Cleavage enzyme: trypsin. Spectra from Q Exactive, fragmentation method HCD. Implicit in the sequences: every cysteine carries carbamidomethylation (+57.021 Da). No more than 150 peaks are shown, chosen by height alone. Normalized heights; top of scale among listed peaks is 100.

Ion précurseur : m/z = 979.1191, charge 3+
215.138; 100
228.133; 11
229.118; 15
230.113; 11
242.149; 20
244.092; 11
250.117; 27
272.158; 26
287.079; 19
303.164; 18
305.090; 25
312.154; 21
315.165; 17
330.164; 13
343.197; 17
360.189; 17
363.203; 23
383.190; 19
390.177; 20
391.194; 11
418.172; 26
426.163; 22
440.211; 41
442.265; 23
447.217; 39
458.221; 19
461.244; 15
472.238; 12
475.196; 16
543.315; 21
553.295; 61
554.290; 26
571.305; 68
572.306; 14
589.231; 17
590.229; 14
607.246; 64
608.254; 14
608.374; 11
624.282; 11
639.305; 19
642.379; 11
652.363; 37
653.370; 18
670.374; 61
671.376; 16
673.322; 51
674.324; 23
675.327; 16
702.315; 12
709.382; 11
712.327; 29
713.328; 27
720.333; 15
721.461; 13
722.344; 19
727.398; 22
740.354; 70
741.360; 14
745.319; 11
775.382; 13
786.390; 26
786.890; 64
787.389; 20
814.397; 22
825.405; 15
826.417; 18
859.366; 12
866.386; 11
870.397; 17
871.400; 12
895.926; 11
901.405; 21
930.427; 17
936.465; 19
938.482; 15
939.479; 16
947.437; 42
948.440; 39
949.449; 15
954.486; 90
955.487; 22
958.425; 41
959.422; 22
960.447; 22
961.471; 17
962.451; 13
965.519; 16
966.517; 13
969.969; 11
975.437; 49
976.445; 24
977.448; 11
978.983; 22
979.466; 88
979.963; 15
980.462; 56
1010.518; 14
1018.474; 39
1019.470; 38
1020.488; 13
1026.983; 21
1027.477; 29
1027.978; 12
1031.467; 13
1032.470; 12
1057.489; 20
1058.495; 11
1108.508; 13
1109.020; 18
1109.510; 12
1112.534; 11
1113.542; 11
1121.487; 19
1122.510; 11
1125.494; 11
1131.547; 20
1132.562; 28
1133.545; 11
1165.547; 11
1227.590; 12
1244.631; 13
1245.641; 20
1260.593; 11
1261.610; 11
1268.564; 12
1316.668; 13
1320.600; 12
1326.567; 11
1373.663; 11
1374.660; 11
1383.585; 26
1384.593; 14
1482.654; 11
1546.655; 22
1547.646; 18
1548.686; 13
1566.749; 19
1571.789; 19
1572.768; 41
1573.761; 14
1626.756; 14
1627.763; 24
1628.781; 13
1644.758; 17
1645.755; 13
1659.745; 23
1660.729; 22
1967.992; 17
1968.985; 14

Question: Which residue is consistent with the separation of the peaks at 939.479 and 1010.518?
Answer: A residue mass of 71.037, that of alanine (A), matches the observed gap of 71.039.

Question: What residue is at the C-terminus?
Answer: Asparagine, symbol N.

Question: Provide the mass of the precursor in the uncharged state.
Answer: The calculation (m/z − 1.00728) × 3 returns 2934.335 Da.

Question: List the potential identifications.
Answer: EVTAGLVGPDAGKEM(+15.99)GVYFDYICSGLGN (firm, 99%)

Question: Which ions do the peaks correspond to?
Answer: 303.164 is y3 | 360.189 is y4 | 447.217 is y5 | 607.246 is y6 | 720.333 is y7 | 229.118 is b2 | 330.164 is b3 | 458.221 is b5 | 571.305 is b6 | 670.374 is b7 | 727.398 is b8 | 939.479 is b10 | 1010.518 is b11 | 814.397 is b17^2 | 895.926 is b18^2 | 1026.983 is b20^2 | 1108.508 is b21^2 | 589.231 is y6-18 | 702.315 is y7-18 | 312.154 is b3-18 | 383.190 is b4-18 | 440.211 is b5-18 | 553.295 is b6-18 | 652.363 is b7-18 | 709.382 is b8-18 | 960.447 is b19-18^2 | 1018.474 is b20-17^2 | 543.315 is a6 | 642.379 is a7 | 228.133 is int GLG | 230.113 is int TAG | 242.149 is int AGL | 244.092 is int DAG | 272.158 is int VTA | 287.079 is int CSG-18 | 305.090 is int CSG | 315.165 is int GKE | 343.197 is int TAGL | 418.172 is int ICSG | 426.163 is int YFD | 572.306 is b6+i | 608.254 is y6+i | 653.370 is b7-18+i | 671.376 is b7+i | 1027.477 is b20^2+i | 1027.978 is b20^2+2i

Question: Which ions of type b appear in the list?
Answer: b2, b3, b5, b6, b7, b8, b10, b11, b17, b18, b20 and b21.